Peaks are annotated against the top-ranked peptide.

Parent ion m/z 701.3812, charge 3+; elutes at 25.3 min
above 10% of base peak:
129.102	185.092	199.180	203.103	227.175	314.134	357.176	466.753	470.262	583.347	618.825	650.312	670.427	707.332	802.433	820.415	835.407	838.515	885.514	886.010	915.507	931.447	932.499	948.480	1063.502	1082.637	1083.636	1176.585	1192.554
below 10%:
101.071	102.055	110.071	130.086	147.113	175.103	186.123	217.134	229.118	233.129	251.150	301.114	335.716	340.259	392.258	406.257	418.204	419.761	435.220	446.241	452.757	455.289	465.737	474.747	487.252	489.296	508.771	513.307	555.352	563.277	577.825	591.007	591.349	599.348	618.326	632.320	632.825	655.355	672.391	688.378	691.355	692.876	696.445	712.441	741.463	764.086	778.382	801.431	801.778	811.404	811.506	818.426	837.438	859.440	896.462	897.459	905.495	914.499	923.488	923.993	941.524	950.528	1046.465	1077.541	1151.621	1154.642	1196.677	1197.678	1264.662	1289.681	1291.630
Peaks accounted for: 489.30 y3 +KWR | 691.36 y5 +SD | 778.38 y6 +S | 835.41 y7 +G | 418.20 y7(2+) | 948.48 y8 +L | 474.75 y8(2+) | 1077.54 y9 +E | 1192.55 y10 +D | 1291.63 y11 +V | 859.44 y15(2+) | 923.49 y16(2+) +K | 712.44 b7 | 811.51 b8 +V | 406.26 b8(2+) | 513.31 b10(2+) +VD | 1154.64 b11 +E | 577.83 b11(2+) | 931.45 y8-17 | 465.74 y8-18(2+) | 914.50 y16-18(2+) | 101.07 a2 | 102.06 imm. E | 923.99 y16(2+) iso1
Suggested sequence: AGKKDLVVVDELGSSDKWR
Assignment confidence: 0.99
Modified residues: none; Calculated mass: 2101.1168 Da; Explained intensity: 17%; Bonds covered: 11 of 18; From protein: ADP-L-glycero-D-manno-heptose-6-epimerase (hldD, B2UQ57); Species: Akkermansia muciniphila; Neutral mass: 2101.122 Da; Order not shown by the fragments: A1-K3, D5-V7, S15-D16, K17-R19
Probable co-eluting peptide: ILLDQIGSGANSSK (2+, m/z 701.88): 147.11 y1 | 227.18 b2 | 340.26 b3 | 435.22 y4 | 455.29 b4 | 563.28 y6 | 583.35 b5 | 650.31 y7 | 707.33 y8 | 820.42 y9 | 1063.50 y11 | 1176.59 y12

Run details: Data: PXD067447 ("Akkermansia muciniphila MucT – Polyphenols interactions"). The sample analysed here came from Akkermansia muciniphila ATCC BAA-835. Sample conditions: strain: MucT (ATCC BAA-835); material: cells; medium: basal medium; treatment: vehicle control; time: 21 h. enzyme=trypsin. Mass spectrometer Orbitrap Exploris 480, fragmentation HCD.